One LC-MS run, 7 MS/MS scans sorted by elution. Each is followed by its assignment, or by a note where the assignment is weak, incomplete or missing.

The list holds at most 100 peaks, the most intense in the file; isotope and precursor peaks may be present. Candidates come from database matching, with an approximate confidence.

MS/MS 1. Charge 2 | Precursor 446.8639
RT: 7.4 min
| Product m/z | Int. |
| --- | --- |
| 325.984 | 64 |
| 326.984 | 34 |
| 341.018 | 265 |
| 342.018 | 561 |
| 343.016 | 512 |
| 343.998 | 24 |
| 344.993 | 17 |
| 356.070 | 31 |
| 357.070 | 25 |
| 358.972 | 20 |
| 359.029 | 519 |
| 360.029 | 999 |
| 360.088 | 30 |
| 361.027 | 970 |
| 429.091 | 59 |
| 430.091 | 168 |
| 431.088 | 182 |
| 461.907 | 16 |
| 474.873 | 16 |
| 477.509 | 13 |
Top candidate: no peptide assigned

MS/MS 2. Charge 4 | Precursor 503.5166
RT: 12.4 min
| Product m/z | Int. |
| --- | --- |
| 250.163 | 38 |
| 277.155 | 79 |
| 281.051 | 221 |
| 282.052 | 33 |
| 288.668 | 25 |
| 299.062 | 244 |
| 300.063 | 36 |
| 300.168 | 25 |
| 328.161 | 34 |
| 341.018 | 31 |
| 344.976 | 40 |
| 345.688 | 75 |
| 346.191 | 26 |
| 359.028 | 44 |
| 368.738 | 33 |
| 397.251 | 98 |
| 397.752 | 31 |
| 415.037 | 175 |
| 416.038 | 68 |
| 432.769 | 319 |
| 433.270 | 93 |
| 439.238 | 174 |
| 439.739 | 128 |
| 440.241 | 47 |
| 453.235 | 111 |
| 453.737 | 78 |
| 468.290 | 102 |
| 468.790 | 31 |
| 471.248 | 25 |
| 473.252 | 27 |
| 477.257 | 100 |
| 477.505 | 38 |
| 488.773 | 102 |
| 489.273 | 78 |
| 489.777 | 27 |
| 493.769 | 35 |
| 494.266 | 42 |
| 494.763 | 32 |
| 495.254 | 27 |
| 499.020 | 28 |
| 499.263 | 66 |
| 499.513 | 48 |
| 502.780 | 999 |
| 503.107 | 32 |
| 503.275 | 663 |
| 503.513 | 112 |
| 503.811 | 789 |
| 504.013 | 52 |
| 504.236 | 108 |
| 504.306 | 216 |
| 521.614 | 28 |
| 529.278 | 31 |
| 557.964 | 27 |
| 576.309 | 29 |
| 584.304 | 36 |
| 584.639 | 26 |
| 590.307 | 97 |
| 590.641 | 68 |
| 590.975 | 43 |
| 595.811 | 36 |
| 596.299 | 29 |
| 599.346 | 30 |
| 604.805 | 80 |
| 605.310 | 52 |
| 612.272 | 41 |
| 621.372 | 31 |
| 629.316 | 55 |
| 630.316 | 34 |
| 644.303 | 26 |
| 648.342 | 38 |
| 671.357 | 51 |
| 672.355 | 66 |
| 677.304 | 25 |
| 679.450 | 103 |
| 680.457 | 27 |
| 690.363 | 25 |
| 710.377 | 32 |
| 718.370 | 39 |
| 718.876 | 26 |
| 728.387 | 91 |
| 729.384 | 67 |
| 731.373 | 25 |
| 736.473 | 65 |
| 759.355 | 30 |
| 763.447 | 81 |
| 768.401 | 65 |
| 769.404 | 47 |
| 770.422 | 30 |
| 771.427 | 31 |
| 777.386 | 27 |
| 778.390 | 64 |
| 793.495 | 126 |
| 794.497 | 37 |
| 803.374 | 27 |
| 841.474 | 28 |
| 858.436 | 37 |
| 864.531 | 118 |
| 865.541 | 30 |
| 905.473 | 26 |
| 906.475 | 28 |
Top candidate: no peptide assigned
Seems to contain ions of: AAAGGPPKLPK/2 at m/z 503.81, with 328.161 = b(5) | 679.450 = y(6) | 736.473 = y(7) | 763.447 = b(9) | 793.495 = y(8) | 864.531 = y(9)

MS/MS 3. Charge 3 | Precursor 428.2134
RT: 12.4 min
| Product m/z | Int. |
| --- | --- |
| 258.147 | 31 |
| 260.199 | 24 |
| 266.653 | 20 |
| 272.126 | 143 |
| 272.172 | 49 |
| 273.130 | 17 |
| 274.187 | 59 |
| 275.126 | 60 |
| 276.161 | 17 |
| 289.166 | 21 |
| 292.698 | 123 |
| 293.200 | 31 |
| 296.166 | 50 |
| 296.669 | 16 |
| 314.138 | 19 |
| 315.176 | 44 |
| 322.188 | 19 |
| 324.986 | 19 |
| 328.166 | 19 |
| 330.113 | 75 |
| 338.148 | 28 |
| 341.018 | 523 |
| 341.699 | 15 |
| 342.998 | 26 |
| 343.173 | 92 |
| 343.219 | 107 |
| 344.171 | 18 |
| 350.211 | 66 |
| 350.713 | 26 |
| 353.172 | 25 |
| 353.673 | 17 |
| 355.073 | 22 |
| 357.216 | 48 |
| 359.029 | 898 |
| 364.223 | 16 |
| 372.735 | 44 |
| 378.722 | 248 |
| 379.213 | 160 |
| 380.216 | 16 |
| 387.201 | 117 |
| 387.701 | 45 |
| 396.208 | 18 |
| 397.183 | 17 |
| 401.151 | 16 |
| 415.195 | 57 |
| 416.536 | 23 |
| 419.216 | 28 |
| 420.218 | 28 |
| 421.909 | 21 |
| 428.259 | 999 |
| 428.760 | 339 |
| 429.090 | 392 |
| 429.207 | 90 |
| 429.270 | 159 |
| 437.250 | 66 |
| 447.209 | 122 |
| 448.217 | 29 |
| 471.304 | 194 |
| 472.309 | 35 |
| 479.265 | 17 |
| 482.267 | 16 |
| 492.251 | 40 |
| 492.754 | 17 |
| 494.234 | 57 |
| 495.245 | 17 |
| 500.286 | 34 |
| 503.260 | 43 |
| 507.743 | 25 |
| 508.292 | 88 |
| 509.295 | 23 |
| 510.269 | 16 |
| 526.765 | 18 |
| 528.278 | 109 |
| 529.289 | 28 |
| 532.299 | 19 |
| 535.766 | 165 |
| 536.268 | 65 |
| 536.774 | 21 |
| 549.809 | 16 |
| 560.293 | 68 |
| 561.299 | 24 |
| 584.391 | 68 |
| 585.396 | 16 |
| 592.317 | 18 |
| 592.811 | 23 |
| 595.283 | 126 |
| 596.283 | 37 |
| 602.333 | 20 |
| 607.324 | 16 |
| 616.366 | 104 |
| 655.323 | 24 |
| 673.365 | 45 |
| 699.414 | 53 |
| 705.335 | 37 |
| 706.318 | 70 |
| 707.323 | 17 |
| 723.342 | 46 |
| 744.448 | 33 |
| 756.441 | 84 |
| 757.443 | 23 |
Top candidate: unidentified

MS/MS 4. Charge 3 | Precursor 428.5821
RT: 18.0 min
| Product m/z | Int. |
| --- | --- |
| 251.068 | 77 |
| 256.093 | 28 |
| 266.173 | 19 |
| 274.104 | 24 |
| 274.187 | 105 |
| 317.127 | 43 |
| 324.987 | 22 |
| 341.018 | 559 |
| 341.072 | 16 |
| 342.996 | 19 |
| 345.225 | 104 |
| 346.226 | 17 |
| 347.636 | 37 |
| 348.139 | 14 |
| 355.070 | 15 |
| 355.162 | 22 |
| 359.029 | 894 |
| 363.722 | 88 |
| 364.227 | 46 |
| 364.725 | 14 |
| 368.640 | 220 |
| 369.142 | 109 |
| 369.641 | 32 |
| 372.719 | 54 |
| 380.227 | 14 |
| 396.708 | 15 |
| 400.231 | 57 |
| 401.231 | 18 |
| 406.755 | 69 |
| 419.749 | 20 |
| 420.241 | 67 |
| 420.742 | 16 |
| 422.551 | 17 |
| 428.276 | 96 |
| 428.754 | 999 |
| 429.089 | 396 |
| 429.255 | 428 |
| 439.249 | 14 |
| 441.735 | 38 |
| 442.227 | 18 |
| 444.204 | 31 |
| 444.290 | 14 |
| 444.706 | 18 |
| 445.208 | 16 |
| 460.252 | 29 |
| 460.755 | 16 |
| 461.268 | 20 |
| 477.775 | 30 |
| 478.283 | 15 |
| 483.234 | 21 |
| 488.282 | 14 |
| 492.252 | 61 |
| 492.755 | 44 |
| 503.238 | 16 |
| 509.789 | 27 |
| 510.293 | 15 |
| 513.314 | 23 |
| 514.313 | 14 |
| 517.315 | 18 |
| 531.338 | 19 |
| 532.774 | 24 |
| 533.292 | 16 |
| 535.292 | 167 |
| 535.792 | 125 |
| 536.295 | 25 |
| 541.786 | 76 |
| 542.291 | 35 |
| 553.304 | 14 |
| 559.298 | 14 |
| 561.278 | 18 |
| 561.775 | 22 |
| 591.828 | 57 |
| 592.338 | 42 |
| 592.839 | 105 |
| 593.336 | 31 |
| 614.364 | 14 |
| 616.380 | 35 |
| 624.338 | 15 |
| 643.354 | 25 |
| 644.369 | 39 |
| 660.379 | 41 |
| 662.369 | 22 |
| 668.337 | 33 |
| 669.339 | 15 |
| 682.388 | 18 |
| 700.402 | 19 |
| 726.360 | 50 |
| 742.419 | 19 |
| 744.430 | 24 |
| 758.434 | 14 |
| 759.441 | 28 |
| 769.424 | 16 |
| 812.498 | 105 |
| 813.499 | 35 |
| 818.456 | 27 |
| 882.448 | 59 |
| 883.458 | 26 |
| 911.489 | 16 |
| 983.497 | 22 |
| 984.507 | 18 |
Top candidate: VGESVPVKVDVR
How sure: 0.60
Alternatives: none of these - 0.40
Labelled peaks: 274.187 = y(2) | 355.162 = b(4)-H2O | 406.755 = y(7)++ | 488.282 = y(4) | 592.839 = y(11)++ | 593.336 = y(11)++ isotope | 616.380 = y(5) | 812.498 = y(7) | 813.499 = y(7) isotope

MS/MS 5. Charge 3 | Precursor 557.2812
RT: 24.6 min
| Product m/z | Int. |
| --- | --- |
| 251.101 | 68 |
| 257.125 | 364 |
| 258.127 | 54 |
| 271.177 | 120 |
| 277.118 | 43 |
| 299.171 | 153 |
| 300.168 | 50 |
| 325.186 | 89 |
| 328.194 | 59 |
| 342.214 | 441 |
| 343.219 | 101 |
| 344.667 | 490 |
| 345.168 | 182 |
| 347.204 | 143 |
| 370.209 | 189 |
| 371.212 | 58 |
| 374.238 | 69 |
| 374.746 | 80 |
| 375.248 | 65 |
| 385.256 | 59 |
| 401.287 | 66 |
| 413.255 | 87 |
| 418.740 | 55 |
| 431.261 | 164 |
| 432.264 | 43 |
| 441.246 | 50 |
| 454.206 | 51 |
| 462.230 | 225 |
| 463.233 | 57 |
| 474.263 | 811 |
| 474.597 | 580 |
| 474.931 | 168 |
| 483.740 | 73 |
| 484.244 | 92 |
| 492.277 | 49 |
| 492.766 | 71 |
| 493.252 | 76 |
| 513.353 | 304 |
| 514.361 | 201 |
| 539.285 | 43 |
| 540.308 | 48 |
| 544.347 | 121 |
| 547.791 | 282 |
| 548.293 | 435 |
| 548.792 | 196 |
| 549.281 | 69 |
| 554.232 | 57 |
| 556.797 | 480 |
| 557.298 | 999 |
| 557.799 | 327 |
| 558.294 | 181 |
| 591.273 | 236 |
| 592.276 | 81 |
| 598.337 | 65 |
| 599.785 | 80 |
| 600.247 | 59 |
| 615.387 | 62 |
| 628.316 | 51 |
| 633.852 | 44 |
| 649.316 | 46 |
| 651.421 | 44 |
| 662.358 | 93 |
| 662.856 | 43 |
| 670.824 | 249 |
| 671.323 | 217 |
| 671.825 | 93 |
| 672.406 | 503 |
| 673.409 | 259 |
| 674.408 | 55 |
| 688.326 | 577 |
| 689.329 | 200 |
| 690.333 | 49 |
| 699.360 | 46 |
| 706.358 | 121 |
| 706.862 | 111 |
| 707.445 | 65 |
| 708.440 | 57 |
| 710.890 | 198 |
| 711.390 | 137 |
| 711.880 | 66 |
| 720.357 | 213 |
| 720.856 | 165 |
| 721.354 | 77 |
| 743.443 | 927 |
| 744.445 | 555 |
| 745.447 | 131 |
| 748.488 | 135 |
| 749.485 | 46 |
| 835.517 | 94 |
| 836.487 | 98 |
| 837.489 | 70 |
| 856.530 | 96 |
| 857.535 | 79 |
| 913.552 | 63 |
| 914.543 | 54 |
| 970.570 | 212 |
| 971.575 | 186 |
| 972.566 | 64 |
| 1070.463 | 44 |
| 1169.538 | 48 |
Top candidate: none found
Seems to contain ions of: AAGGIAGALGGIGK/2 at m/z 556.82, with 257.125 = b(4) | 370.209 = b(5) | 374.238 = y(4) | 431.261 = y(5) | 441.246 = b(6) | 544.347 = y(6) | 615.387 = y(7) | 672.406 = y(8) | 743.443 = y(9) | 856.530 = y(10) | 913.552 = y(11) | 970.570 = y(12)

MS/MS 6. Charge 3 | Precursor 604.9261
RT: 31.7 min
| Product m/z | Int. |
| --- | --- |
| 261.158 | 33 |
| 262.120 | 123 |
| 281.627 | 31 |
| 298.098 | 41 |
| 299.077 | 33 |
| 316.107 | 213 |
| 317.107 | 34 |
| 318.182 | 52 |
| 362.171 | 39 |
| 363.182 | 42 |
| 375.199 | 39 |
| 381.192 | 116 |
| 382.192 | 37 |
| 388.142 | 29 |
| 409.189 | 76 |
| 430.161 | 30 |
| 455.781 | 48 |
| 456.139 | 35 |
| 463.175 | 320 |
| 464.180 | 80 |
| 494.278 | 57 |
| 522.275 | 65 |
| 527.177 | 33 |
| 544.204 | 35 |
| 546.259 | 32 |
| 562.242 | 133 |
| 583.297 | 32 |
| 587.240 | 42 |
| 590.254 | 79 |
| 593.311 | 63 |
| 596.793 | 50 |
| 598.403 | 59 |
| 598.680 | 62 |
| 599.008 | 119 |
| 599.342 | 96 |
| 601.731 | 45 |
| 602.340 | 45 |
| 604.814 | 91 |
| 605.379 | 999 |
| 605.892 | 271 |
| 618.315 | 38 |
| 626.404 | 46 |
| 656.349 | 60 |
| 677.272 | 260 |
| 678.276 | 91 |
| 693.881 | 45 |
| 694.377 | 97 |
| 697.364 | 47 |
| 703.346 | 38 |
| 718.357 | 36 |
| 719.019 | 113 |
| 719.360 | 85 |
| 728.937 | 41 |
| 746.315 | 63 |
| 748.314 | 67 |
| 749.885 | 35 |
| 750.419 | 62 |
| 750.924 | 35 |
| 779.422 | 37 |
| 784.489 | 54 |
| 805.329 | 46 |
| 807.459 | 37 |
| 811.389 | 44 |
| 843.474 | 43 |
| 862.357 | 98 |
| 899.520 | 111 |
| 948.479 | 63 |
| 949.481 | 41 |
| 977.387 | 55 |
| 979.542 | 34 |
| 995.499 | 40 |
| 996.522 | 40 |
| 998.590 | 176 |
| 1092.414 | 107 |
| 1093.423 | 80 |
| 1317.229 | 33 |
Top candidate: unknown

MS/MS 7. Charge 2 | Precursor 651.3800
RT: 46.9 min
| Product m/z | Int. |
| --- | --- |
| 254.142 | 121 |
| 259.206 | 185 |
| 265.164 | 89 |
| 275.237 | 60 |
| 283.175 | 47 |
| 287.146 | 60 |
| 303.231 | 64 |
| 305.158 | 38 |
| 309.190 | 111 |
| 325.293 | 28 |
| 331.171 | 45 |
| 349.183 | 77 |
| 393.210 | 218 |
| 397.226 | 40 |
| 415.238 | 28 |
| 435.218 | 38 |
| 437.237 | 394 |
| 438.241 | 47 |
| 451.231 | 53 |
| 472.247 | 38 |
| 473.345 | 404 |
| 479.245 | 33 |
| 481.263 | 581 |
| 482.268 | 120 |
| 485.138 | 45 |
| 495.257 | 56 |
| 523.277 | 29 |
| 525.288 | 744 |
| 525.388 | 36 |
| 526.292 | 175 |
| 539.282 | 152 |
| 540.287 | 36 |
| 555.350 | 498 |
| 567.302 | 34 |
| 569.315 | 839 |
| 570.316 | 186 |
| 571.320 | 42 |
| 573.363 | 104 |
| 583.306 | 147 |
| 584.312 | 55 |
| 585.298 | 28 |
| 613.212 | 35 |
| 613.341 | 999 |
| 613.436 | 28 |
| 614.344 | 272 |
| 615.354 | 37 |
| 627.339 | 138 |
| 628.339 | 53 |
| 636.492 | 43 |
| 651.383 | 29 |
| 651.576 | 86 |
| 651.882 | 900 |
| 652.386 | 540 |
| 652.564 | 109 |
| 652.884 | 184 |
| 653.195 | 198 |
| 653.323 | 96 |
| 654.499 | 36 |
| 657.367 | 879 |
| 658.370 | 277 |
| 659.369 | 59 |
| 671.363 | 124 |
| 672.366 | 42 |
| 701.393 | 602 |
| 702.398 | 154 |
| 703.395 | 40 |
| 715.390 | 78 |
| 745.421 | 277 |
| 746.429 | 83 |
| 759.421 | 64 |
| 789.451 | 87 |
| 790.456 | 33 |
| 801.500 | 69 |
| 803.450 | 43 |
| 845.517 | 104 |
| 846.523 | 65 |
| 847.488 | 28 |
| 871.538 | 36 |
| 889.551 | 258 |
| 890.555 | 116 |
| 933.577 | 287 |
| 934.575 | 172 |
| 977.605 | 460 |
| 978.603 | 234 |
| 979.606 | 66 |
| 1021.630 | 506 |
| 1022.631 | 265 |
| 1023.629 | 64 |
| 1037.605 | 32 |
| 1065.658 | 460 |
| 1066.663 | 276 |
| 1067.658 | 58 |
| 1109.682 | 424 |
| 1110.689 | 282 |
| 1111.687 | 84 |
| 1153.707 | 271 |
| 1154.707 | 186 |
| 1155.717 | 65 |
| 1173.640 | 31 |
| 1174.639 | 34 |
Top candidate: not identified

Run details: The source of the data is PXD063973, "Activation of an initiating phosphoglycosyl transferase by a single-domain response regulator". Biological source: Myxococcus xanthus DK 1622. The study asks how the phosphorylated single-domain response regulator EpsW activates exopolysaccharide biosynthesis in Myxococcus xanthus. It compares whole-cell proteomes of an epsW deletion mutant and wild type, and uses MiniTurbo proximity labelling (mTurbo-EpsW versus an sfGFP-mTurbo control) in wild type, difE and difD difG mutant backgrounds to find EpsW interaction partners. Conditions of this sample: strain: DK1622 background; material: cells. Proteins were digested with trypsin. Spectra were acquired by HCD fragmentation; the instrument was Orbitrap Exploris 480.